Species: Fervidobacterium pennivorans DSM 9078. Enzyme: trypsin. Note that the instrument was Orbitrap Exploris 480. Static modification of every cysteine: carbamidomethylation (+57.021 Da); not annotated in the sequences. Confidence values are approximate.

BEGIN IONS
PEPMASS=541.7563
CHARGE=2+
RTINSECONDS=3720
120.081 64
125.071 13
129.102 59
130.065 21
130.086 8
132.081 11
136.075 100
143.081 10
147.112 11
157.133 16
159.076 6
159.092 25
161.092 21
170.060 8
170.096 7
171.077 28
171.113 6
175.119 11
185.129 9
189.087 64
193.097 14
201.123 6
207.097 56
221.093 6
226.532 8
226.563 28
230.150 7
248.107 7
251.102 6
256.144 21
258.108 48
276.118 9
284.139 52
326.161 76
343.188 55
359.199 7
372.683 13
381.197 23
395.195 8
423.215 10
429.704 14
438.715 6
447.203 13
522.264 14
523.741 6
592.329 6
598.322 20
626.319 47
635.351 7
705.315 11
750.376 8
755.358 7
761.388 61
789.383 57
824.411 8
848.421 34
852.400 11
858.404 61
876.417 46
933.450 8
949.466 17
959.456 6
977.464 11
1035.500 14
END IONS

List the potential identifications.
WRPWYSTS
ID confidence: strong

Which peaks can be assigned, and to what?
207.097 y2 | 343.188 b2 | 626.319 b4 | 789.383 b5 | 395.195 b5++ | 876.417 b6 | 438.715 b6++ | 977.464 b7 | 189.087 y2-H2O | 276.118 y3-H2O | 326.161 b2-NH3 | 423.215 b3-NH3 | 858.404 b6-H2O | 429.704 b6-H2O++ | 959.456 b7-H2O | 598.322 a4 | 761.388 a5 | 848.421 a6 | 949.466 a7 | 251.102 int(YS) | 256.144 int(PW-CO) | 284.139 int(PW) | 447.203 int(PWY) | 136.075 Y immonium | 159.092 W immonium

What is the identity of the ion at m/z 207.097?
The ion observed at m/z 207.097 is y2. It represents the last 2 residues (TS), charge 1+.

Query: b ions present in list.
b2, b4, b5, b6 and b7.

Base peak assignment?
The peak at m/z 136.075 is assigned to Y immonium, which represents the immonium ion of tyrosine.